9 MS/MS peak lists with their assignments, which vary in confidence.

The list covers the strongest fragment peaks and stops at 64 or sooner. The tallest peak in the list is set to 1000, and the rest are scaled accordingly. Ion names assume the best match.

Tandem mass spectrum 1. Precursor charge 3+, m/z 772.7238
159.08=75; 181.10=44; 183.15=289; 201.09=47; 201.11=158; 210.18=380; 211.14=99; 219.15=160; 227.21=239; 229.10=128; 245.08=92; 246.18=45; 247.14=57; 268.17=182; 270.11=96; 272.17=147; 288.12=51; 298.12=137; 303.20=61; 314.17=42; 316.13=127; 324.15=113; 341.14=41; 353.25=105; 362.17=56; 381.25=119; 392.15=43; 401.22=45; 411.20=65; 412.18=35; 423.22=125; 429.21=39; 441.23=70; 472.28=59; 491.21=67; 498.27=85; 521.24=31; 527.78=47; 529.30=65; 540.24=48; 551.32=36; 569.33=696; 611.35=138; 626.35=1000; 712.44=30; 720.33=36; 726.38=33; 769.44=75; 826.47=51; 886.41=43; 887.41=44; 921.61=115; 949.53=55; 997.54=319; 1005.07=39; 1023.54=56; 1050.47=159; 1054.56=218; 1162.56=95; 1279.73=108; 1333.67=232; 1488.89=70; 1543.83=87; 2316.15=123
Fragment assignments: 246.18 -> y2 +VK, 472.28 -> y4 +PE, 569.33 -> y5 +P, 769.44 -> y7 +SI, 1054.56 -> y9 +PM[Carbamidomethyl], 527.78 -> y9++, 159.08 -> b2 +GT, 288.12 -> b3 +E, 551.32 -> y5-H2O, 270.11 -> b3-H2O, 341.14 -> b4-H2O, 412.18 -> b5-H2O, 540.24 -> b7-H2O, 2316.15 -> precursor
Candidate: GTEAAGAMFLEAIPM[Carbamidomethyl]SIPPEVK, probability 0.35
Observed mass: 2315.150 Da

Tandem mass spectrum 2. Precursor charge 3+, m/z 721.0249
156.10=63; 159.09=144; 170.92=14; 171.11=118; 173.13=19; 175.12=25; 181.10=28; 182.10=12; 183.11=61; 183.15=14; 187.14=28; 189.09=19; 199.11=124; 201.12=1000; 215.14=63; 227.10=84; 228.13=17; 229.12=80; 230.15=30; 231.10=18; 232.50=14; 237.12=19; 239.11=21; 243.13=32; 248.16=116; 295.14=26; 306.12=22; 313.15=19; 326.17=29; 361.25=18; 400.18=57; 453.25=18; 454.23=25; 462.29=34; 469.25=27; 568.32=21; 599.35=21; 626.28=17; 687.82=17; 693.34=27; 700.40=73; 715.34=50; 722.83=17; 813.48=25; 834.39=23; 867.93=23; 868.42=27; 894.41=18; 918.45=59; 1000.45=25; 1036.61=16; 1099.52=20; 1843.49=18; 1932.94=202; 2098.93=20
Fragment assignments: 248.16 -> y2 +TK, 361.25 -> y3 +I, 462.29 -> y4 +T, 599.35 -> y5 +H, 700.40 -> y6 +T, 813.48 -> y7 +L, 867.93 -> y15++, 918.45 -> y16++ +T, 1932.94 -> y17 +P, 229.12 -> b2 +DI, 326.17 -> b3 +P, 230.15 -> y2-H2O, 201.12 -> a2, 171.11 -> PT-CO internal, 181.10 -> PT-H2O internal, 187.14 -> TL-CO internal, 199.11 -> PT internal, 215.14 -> TL internal, 231.10 -> ET internal, 239.11 -> TH internal, 243.13 -> LE internal, 295.14 -> PTN-H2O internal, 313.15 -> PTN internal, 400.18 -> PTNS internal, 453.25 -> TLTH internal
Candidate: DIPTNSPELEETLTHTITK + a sodium ion in place of a proton (+21.982 Da) (site open), probability 0.90
Observed mass: 2160.053 Da

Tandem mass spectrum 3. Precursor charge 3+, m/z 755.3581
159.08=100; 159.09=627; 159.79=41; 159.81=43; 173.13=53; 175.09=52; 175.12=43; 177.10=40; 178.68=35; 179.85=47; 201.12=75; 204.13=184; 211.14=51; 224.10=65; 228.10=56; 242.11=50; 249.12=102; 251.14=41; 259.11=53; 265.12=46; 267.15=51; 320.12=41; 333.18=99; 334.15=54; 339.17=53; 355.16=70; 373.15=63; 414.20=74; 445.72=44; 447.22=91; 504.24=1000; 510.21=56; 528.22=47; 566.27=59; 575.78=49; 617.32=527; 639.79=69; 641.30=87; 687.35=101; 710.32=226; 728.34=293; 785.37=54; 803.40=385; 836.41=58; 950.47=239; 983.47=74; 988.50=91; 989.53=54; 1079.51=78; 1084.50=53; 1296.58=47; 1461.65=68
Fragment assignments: 204.13 -> y1 +K[Carbamidomethyl], 333.18 -> y2 +E, 447.22 -> y3 +N, 504.24 -> y4 +G, 617.32 -> y5 +L, 803.40 -> y6 +W, 950.47 -> y7 +F, 1079.51 -> y8 +E, 528.22 -> b5, 641.30 -> b6 +L, 728.34 -> b7 +S, 983.47 -> b10 +PTG, 1084.50 -> b11 +T, 1461.65 -> b14 +TEF, 373.15 -> b4-H2O, 510.21 -> b5-H2O, 710.32 -> b7-H2O, 1296.58 -> b13-H2O, 159.08 -> a2, 173.13 -> LS-CO internal, 201.12 -> LS internal, 334.15 -> FW internal, 414.20 -> LGNE internal, 159.09 -> Imm-W
Candidate: EGFGHLSPTGTTEFWLGNEK[Carbamidomethyl], probability 0.70; else EGFGHLSPTGTTEFWLGNE[Carbamidomethyl]K, probability 0.05
Observed mass: 2263.052 Da

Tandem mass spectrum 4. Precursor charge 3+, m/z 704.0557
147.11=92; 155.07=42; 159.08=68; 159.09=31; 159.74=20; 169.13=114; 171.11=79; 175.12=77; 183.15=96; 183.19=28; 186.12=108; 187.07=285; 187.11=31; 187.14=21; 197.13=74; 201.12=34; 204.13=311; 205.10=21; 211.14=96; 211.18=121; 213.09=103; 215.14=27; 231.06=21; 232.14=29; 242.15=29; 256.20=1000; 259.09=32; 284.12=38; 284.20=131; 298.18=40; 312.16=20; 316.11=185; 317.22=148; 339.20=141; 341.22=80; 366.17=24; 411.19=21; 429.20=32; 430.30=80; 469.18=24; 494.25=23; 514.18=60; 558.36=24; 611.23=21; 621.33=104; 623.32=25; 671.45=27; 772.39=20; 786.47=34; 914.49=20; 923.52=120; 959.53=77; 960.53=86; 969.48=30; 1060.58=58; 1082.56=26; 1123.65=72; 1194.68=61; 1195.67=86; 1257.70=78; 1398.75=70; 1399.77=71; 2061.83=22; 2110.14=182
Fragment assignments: 147.11 -> y1 +K, 204.13 -> y2 +G, 317.22 -> y3 +L, 430.30 -> y4 +L, 558.36 -> y5 +Q, 671.45 -> y6 +L, 786.47 -> y7 +D, 923.52 -> y8 +H, 1123.65 -> y10 +SL, 1194.68 -> y11 +A, 171.11 -> b1 +[Carbamidomethyl]-I, 284.20 -> b2 +L, 341.22 -> b3 +G, 186.12 -> y2-H2O, 187.11 -> y2-NH3, 256.20 -> a2, 2110.14 -> precursor, 159.08 -> AS internal, 187.07 -> GE internal, 201.12 -> SL internal, 205.10 -> GF internal, 242.15 -> LQ internal, 259.09 -> EE internal, 316.11 -> GEE internal, 366.17 -> LHD internal, 429.20 -> LGEE internal
Candidate: [Carbamidomethyl]-ILGEELGFASLHDLQLLGK, probability 0.90
Formula: C96H156N24O29 | Precursor mass error: -0.8 ppm | Backbone bonds with an ion: 13 of 18 | Observed mass: 2109.145 Da

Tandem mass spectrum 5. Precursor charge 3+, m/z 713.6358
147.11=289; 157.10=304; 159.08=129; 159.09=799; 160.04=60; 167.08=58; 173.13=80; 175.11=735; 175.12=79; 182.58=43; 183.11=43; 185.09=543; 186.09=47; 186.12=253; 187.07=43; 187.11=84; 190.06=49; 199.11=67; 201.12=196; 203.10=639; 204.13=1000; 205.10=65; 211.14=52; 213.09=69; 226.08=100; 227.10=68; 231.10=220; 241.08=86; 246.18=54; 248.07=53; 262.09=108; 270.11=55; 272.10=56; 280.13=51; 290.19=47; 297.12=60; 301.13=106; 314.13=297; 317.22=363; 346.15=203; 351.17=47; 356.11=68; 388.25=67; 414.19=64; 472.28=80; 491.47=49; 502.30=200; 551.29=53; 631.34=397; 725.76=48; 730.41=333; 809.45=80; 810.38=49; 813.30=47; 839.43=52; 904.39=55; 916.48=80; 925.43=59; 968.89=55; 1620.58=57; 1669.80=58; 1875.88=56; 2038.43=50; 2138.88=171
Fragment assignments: 147.11 -> y1 +K, 204.13 -> y2 +G, 317.22 -> y3 +I, 388.25 -> y4 +A, 502.30 -> y5 +N, 631.34 -> y6 +E, 730.41 -> y7 +V, 916.48 -> y8 +W, 968.89 -> y17++, 203.10 -> b2 +TT, 186.12 -> y2-H2O, 187.11 -> y2-NH3, 185.09 -> b2-H2O, 314.13 -> b3-H2O, 175.11 -> a2, 2138.88 -> precursor, 186.09 -> NA internal, 213.09 -> TE-H2O internal, 231.10 -> TE internal, 248.07 -> SC[Carbamidomethyl] internal, 159.09 -> Imm-W
Candidate: TTEEDAGSYSC[Carbamidomethyl]WVENAIGK, carrying a sodium ion in place of a proton (+21.982 Da) at an undetermined site, probability 0.90
Observed mass: 2137.886 Da

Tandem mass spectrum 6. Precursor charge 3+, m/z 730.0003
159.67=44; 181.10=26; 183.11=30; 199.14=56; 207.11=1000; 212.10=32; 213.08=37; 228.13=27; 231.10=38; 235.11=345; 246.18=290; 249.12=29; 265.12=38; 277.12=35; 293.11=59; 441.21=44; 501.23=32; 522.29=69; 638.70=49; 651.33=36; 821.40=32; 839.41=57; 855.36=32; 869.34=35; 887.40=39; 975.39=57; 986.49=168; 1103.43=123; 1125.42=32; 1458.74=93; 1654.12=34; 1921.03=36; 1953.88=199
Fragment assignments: 246.18 -> y2 +VK, 522.29 -> y4 +FE, 651.33 -> y5 +E, 839.41 -> y7 +ST, 986.49 -> y8 +F, 1953.88 -> y16, 235.11 -> b2 +AY, 975.39 -> b8, 1103.43 -> b9 +Q, 821.40 -> y7-H2O, 887.40 -> y15-NH3++, 207.11 -> a2, 213.08 -> TE-H2O internal, 228.13 -> QV internal, 231.10 -> TE internal, 249.12 -> EF-CO internal, 277.12 -> EF internal, 441.21 -> SPQQ internal
Candidate: AYYENSPQQVFSTEFEVK with a sodium ion in place of a proton (+21.982 Da) (unlocalised), probability 0.40
Observed mass: 2186.979 Da

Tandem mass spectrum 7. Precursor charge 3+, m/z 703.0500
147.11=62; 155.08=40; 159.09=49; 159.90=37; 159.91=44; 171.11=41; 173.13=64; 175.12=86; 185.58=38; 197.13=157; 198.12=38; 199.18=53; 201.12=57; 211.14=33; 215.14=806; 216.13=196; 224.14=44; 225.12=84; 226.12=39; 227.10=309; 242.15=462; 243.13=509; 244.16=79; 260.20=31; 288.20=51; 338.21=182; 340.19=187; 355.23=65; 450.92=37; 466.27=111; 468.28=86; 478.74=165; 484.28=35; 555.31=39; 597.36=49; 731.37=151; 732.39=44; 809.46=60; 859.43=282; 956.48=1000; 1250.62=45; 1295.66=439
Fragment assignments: 175.12 -> y1 +R, 288.20 -> y2 +L, 731.37 -> y7, 859.43 -> y8 +Q, 956.48 -> y9 +P, 478.74 -> y9++, 1295.66 -> y12 +PEL, 243.13 -> b2 +EL, 484.28 -> b4 +LQ, 597.36 -> b5 +L, 225.12 -> b2-H2O, 338.21 -> b3-H2O, 215.14 -> a2, 173.13 -> LS-CO internal, 198.12 -> PQ-CO internal, 201.12 -> LS internal, 211.14 -> LP internal, 216.13 -> SK internal, 226.12 -> PQ internal, 227.10 -> PE internal, 242.15 -> LQ internal, 340.19 -> PEL internal, 355.23 -> LLQ internal, 468.28 -> KPEL internal
Candidate: ELLQLSKPELPQD[Dehydrated]GTSTLR, probability 0.40; else ELLQLSKPELPQDGTS[Dehydrated]TLR, probability 0.20; else ELLQLSKPELPQDGTST[Dehydrated]LR, probability 0.15; else ELLQLSKPELPQDGT[Dehydrated]STLR, probability 0.15
Observed mass: 2106.128 Da

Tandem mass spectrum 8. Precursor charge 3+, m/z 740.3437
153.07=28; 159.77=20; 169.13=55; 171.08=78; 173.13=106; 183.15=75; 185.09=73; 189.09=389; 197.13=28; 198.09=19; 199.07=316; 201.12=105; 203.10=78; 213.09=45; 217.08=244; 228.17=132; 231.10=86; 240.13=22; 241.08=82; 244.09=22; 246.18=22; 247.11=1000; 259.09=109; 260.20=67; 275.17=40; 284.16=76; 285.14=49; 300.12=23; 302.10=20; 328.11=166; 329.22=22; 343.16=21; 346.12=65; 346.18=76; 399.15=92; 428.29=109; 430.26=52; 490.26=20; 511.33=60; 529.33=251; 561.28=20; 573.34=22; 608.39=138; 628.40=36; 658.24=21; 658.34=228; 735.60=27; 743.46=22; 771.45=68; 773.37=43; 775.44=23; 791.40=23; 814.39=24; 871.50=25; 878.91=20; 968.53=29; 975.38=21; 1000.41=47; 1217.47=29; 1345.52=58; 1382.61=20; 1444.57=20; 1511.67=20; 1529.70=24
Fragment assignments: 247.11 -> y2 +PM, 346.18 -> y3 +V, 573.34 -> y5 +VK, 775.44 -> y7 +TT, 217.08 -> b2 +DT, 346.12 -> b3 +E, 1217.47 -> b10, 1345.52 -> b11 +Q, 1444.57 -> b12 +V, 199.07 -> b2-H2O, 328.11 -> b3-H2O, 189.09 -> a2, 169.13 -> VP-CO internal, 173.13 -> VT-CO internal, 185.09 -> TT-H2O internal, 197.13 -> VP internal, 201.12 -> VT internal, 203.10 -> TT internal, 213.09 -> TE-H2O internal, 228.17 -> VK internal, 231.10 -> TE internal, 241.08 -> EE-H2O internal, 244.09 -> DQ internal, 259.09 -> EE internal, 285.14 -> FH internal, 329.22 -> TVK internal, 343.16 -> VDQ internal, 428.29 -> TVKV internal, 430.26 -> TTVK internal
Candidate: DTEEEDFHVDQVTTVKVPM, probability 0.90
Formula: C95H147N23O36S | Precursor mass error: -0.3 ppm | Backbone bonds with an ion: 8 of 18 | Observed mass: 2218.009 Da

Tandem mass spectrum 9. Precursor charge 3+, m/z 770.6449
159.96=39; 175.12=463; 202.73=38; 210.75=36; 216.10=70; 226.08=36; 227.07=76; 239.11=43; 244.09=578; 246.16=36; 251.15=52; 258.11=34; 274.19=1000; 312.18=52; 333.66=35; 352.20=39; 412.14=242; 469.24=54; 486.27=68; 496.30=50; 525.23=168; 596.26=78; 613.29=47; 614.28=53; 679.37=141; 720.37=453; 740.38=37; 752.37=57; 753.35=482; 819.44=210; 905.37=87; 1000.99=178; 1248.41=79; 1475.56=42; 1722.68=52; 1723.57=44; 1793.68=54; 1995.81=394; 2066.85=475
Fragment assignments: 175.12 -> y1 +R, 274.19 -> y2 +V, 486.27 -> y4 +PD, 720.37 -> y6 +SF, 819.44 -> y7 +V, 905.37 -> y15++, 1995.81 -> y17 +GE, 2066.85 -> y18 +A, 244.09 -> b2 +DQ, 469.24 -> y4-NH3, 226.08 -> b2-H2O, 227.07 -> b2-NH3, 216.10 -> a2, 258.11 -> AGE internal
Candidate: DQAGEYEC[Carbamidomethyl]SAENDVSFPDVR + a sodium ion in place of a proton (+21.982 Da) (site open), probability 0.40
Observed mass: 2308.913 Da

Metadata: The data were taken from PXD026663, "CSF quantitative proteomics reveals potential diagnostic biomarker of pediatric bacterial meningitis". Species of origin: Homo sapiens. Protein digestion was performed with trypsin. Acquisition instrument: Q Exactive. The peak lists were processed by MaxQuant, which moves fragments of known charge to their 1+ m/z.